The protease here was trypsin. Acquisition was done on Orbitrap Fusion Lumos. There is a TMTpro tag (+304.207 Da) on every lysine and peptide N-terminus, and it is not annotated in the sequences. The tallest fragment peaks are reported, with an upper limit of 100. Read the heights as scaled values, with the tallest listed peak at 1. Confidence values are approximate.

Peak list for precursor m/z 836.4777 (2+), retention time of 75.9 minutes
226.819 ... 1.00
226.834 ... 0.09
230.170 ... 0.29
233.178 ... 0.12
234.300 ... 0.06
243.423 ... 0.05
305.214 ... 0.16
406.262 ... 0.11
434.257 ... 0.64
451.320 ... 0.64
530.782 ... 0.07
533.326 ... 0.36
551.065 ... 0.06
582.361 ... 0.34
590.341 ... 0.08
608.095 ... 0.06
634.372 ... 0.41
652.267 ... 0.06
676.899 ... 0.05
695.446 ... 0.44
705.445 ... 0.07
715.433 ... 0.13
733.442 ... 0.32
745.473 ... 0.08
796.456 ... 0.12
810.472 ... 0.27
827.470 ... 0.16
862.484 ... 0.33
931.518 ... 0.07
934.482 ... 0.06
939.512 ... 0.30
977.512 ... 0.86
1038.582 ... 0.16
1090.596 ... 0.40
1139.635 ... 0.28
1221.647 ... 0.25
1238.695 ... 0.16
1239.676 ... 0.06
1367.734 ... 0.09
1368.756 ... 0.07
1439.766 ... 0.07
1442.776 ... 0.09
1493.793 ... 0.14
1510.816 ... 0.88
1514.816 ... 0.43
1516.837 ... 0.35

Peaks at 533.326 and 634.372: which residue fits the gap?
gap=101.046; residue=threonine (T); residue mass=101.048

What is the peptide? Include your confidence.
* EVTVEDLMK 0.99

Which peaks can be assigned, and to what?
977.512 b6
451.320 y1
434.257 b1
695.446 y3
634.372 b3
1090.596 b7
533.326 b2
582.361 y2
862.484 b5
733.442 b4
939.512 y5
1139.635 y7
810.472 y4
1221.647 b8
1238.695 y8
305.214 cleaved tag
827.470 parent-H2O++
1038.582 y6
715.433 b4-H2O
406.262 a1
705.445 a4

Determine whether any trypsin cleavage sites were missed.
Zero missed sites.

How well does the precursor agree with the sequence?
The m/z should be 836.4778 in theory, so the error is -0.1 ppm.

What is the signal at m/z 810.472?
Peak at m/z 810.472, assigned y4: the last 4 residues (DLMK), charge 1+.